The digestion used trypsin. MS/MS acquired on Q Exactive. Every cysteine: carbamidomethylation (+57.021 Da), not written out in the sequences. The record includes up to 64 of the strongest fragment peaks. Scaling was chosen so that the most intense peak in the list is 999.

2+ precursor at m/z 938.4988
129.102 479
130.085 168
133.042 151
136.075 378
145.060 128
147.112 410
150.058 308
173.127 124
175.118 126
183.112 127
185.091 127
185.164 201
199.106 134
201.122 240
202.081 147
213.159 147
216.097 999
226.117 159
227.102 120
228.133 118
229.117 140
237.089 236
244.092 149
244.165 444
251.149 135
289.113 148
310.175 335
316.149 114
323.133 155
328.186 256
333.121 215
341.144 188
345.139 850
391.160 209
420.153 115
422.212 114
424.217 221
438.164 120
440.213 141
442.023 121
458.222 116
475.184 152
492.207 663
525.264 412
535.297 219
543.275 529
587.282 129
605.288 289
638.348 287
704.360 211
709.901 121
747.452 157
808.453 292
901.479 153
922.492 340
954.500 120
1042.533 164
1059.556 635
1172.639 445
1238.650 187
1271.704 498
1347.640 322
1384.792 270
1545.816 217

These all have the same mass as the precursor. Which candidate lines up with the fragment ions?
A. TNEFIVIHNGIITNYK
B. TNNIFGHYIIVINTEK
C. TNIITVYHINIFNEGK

A

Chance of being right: 99%
Marked peaks: y1-H2O at 129.102, y1-NH3 at 130.085, imm. Y at 136.075, y1 at 147.112, int IV-CO at 185.164, int IV at 213.159, b2 at 216.097, int NE at 244.092, int IH at 251.149, y2 at 310.175, b3 at 345.139, int NEF at 391.160, int IHNG at 422.212, y3 at 424.217, b4-NH3 at 475.184, b4 at 492.207, y4 at 525.264, b5-H2O at 587.282, b5 at 605.288, y5 at 638.348, b6 at 704.360, y7 at 808.453, y8 at 922.492, b8 at 954.500, y9-NH3 at 1042.533, y9 at 1059.556, y10 at 1172.639, b11 at 1238.650, y11 at 1271.704, y12 at 1384.792